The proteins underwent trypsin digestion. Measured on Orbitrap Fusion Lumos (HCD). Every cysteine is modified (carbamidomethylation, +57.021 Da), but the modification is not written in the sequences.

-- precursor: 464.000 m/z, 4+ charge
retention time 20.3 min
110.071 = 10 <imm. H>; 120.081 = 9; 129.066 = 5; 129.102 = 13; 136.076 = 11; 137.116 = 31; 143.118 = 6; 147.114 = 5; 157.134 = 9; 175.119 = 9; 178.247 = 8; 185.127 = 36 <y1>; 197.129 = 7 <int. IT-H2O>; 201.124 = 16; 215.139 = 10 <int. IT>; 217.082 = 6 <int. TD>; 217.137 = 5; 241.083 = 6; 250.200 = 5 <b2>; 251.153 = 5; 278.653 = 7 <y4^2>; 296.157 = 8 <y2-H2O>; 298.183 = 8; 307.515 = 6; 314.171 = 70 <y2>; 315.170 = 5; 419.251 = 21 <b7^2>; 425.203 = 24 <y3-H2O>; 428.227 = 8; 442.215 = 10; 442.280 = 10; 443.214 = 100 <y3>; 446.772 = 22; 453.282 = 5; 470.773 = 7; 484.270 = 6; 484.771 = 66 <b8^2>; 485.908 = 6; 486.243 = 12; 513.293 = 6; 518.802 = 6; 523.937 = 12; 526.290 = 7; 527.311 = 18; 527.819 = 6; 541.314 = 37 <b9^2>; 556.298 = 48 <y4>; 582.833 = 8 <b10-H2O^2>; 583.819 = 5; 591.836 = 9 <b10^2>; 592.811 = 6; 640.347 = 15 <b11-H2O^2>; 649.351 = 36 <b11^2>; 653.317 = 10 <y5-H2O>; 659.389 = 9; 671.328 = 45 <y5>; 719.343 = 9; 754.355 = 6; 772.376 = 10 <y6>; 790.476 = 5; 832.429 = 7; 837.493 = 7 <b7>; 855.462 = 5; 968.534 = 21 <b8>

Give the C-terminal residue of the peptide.
R, that is, arginine.

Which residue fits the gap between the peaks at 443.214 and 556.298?
The distance between the peaks is 113.084, which fits the residue mass of leucine or isoleucine (L/I), 113.084.

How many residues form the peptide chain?
Its length is 15 residues.

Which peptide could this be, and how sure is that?
LK(+8)NK(+8)HEAMITDLEER(+10), high

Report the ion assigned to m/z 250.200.
For m/z 250.200, the assignment is b2: the first 2 residues (LK), charge 1+.